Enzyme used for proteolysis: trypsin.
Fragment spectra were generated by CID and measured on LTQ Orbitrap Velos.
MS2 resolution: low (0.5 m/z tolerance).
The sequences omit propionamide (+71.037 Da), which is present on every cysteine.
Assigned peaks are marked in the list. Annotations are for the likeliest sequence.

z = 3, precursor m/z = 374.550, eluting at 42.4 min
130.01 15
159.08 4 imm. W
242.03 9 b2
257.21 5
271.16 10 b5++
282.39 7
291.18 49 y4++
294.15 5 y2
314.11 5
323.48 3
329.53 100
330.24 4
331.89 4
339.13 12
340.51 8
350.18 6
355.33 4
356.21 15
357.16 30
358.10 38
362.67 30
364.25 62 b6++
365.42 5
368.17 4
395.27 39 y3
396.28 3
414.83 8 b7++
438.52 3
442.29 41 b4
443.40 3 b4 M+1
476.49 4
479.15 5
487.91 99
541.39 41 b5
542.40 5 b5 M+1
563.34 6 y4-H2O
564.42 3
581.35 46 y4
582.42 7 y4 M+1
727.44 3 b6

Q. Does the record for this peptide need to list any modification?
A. No, none to report.

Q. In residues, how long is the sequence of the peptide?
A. Residues: 9.

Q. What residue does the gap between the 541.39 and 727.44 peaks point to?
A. The distance between the peaks is 186.05, which fits the residue mass of tryptophan (W), 186.08.

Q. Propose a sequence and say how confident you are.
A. KLAEVWTFK
Confidence: 99%